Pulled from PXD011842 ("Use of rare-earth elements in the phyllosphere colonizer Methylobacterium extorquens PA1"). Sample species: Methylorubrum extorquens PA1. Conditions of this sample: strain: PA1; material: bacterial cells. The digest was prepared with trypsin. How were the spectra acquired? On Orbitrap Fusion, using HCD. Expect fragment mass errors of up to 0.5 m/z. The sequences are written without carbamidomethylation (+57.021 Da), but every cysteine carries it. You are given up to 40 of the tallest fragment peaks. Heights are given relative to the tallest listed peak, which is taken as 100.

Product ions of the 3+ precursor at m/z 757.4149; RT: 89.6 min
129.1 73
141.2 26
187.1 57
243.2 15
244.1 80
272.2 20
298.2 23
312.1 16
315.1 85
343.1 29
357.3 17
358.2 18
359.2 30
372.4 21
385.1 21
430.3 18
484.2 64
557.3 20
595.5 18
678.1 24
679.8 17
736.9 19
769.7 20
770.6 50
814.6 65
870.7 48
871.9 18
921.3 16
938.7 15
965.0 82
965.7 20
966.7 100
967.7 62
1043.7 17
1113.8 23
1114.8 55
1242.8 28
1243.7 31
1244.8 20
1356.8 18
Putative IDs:
1. GEGVSTLGVDIEFPVDAVIKPK - secure, 99%
PTMs: none
Calculated mass: 2269.2206 Da
Precursor mass error: +1.0 ppm
Bond coverage: 10 of 21
Neutral mass: 2269.223 Da
Annotated peaks: 966.7 [y9]; 965.0 [y18++]; 244.1 [y2 or b3]; 129.1 [y1-H2O]; 484.2 [y9++]; 967.7 [y9 13C]; 187.1 [b2]; 770.6 [y7]; 870.7 [y16++]; 343.1 [b4]; 1242.8 [y11]; 1113.8 [y10]; 372.4 [y3]; 557.3 [y10++]; 430.3 [b5]; 921.3 [y17++]; 243.2 [y4++]